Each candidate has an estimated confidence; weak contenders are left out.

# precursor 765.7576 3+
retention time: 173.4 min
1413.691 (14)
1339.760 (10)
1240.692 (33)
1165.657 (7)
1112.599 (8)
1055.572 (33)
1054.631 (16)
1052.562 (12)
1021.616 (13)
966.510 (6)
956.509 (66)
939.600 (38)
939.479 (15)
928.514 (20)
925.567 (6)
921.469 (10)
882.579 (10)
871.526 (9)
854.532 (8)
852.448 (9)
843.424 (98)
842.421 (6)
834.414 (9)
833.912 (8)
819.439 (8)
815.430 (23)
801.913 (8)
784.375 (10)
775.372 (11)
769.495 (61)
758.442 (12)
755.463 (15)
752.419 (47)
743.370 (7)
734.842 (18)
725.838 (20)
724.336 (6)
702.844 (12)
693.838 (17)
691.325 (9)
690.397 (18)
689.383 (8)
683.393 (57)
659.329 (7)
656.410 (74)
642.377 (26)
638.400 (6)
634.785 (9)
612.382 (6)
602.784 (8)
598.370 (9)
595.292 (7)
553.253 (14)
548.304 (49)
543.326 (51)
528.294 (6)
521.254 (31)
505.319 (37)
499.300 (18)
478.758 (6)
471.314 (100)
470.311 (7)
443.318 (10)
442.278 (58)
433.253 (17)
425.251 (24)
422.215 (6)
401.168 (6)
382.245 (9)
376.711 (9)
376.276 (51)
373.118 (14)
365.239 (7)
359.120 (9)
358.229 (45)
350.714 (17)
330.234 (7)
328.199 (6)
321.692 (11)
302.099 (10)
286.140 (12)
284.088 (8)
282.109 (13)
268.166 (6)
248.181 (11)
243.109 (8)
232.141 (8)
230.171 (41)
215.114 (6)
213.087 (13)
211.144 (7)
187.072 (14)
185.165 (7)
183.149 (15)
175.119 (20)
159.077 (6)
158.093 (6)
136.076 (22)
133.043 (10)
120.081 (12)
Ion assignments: {"175.119": "y1", "232.141": "y2", "442.278": "y4", "543.326": "y5", "656.410": "y6", "769.495": "y7", "882.579": "y8", "939.600": "y9", "1054.631": "y10", "1240.692": "y12", "1339.760": "y13", "358.229": "b1", "471.314": "b2", "683.393": "b4", "843.424": "b5", "956.509": "b6", "1055.572": "b7", "1112.599": "b8", "1413.691": "b11", "158.093": "y1-NH3", "215.114": "y2-NH3", "328.199": "y3-NH3", "425.251": "y4-NH3", "638.400": "y6-H2O", "1165.657": "y11-H2O", "939.479": "b6-NH3", "330.234": "a1", "443.318": "a2", "815.430": "a5", "928.514": "a6", "159.077": "int. GE-CO", "183.149": "int. LP-CO", "187.072": "int. GE", "211.144": "int. LP", "213.087": "int. PD", "268.166": "int. PLG", "284.088": "int. GED-H2O", "286.140": "int. VGE", "302.099": "int. GED", "359.120": "int. GEDG", "373.118": "int. PDC[Carbamidomethyl]", "401.168": "int. VGED", "133.043": "C(cam) immonium", "230.171": "tag ion"}
Proposed sequence: [TMT6plex]-QLPDC[Carbamidomethyl]IVGEDGLILTPLGR (confidence 99%)
Mass error: +0.1 ppm
Intensity explained: 59%
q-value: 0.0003
Species: Homo sapiens
Precursor neutral mass: 2294.251 Da

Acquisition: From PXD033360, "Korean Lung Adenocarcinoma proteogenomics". The sample analysed here came from Homo sapiens. Experimental condition: material: lung tissue; clinical group: never-smoker lung adenocarcinoma without EGFR or ALK alteration; extract: tryptic peptides, high-pH reversed-phase fraction, global proteome; fraction: 18. The protease here was trypsin. The instrument in this experiment was Q Exactive; ions were fragmented by HCD.